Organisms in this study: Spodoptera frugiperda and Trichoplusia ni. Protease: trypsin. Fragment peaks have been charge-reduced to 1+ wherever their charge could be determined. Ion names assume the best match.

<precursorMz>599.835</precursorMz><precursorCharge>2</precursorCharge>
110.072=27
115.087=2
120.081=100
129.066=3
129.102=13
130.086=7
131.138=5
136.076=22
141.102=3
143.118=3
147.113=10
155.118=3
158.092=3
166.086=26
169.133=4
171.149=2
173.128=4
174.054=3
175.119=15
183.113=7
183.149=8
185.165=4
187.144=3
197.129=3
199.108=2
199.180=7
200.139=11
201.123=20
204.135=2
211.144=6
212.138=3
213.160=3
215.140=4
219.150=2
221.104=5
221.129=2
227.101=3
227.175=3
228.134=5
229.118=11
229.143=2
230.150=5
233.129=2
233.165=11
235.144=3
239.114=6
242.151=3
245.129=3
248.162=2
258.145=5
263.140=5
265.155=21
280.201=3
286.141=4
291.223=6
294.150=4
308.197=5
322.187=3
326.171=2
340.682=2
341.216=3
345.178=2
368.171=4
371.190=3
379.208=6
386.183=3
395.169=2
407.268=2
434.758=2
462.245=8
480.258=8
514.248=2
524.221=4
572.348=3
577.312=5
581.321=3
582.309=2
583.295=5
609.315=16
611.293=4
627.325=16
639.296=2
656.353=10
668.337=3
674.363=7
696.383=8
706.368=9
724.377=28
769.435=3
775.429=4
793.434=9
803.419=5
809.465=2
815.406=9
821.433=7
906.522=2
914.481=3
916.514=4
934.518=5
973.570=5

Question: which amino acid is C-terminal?
Phenylalanine (F).

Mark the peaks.
y1 166.086
y2 265.155
y5 572.348
b2 242.151
b3 379.208
b4 480.258
b5 627.325
b6 724.377
b7 821.433
b8 934.518
b4-H2O 462.245
b5-H2O 609.315
b6-H2O 706.368
b7-H2O 803.419
b8-H2O 916.514
a6 696.383
a7 793.434
a8 906.522
int(PI-CO) 183.149
int(IV-CO) 185.165
int(PI) 211.144
int(IV) 213.160
int(HT-H2O) 221.104
int(HT) 239.114
int(FP) 245.129
int(PPI) 308.197
int(HTF-H2O) 368.171
int(HTF) 386.183
int(PPIV) 407.268
H immonium 110.072
F immonium 120.081

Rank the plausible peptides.
IQHTFPPIVF (0.99)

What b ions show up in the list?
b2, b3, b4, b5, b6, b7 and b8.